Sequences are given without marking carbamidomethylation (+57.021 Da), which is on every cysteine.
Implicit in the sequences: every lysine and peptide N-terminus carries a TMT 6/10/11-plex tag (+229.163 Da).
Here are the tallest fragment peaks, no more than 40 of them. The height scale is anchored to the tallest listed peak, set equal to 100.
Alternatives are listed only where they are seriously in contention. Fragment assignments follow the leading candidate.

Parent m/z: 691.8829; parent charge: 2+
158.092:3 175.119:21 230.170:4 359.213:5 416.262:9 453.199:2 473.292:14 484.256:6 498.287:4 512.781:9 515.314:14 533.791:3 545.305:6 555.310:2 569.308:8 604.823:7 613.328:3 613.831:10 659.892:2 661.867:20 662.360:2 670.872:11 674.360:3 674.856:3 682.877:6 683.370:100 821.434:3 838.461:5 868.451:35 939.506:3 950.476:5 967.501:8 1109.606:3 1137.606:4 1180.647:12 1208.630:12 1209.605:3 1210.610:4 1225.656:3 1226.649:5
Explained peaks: 175.119 -> y1 +R | 416.262 -> y4 +VAA | 545.305 -> y5 +E | 868.451 -> y8 +PPE | 512.781 -> y9^2 +R | 359.213 -> b1 +E | 515.314 -> b2 +R | 838.461 -> b5 +PPE | 967.501 -> b6 +E | 484.256 -> b6^2 | 533.791 -> b7^2 +V | 1137.606 -> b8 +A | 569.308 -> b8^2 | 604.823 -> b9^2 +A | 158.092 -> y1-17 | 498.287 -> b2-17 | 821.434 -> b5-17 | 950.476 -> b6-17 | 939.506 -> a6 | 682.877 -> precursor-18^2 | 683.370 -> precursor-17^2 | 453.199 -> internal PPEE | 230.170 -> whole tag
Call: ERPPEEVAAR, 99%
Formula: C56[13C]4H100N17[15N]O19 | Calculated monoisotopic mass: 1381.7517 Da | Error: -0.3 ppm | Matched intensity: 70% | Cleavages seen: 7 of 9 | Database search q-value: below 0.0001 | Protein match: MICOS complex subunit MIC60 (IMMT, Q16891) | Protein positions: 196-205 | Precursor neutral mass: 1381.751 Da | Order not shown by the fragments: P3-E5

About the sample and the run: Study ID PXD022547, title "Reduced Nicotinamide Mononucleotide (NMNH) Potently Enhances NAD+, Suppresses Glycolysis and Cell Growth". This sample is of Homo sapiens origin. Experimental condition: material: cultured cells. Proteolytic enzyme: trypsin. Run on Orbitrap Fusion Lumos, fragmented with HCD.